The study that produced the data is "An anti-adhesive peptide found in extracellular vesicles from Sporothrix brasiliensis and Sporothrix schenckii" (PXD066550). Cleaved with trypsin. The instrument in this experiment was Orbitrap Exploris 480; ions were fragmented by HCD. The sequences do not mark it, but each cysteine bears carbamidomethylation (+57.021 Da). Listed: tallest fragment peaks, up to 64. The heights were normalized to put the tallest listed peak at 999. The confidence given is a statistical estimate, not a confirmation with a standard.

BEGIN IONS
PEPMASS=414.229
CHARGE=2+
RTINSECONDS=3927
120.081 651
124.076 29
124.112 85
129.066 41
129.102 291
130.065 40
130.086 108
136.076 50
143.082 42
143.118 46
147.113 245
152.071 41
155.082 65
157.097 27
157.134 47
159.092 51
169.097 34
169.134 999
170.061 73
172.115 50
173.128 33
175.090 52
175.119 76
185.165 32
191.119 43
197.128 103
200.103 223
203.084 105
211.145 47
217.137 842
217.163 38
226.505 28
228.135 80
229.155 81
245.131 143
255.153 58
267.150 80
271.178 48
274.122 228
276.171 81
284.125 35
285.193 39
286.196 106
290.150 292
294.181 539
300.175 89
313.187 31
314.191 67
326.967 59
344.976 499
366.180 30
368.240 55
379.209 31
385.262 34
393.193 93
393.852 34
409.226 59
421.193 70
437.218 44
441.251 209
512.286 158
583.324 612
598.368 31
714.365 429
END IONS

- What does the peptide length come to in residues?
  The peptide is 7 residues long.

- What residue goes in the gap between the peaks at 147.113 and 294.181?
  Here the gap is 147.068, a match for phenylalanine (F) with its residue mass of 147.068.

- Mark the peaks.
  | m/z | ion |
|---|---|
| 217.137 | a2 |
| 120.081 | imm. F |
| 583.324 | y5 |
| 294.181 | y2 |
| 714.365 | y6 |
| 290.150 | AAF internal |
| 129.102 | y1-H2O |
| 147.113 | y1 |
| 274.122 | MAA internal |
| 441.251 | y3 |
| 512.286 | y4 |
| 245.131 | b2 |
| 130.086 | y1-NH3 |
| 203.084 | MA internal |
| 276.171 | y2-H2O |
| 421.193 | MAAF internal |
| 175.090 | MA-CO internal |
| 437.218 | AAFF internal |
| 143.082 | AA internal |
| 366.180 | AFF internal |

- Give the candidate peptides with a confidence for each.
  IMAAFFK (99%)

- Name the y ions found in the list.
  y1, y2, y3, y4, y5 and y6.

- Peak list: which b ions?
  b2.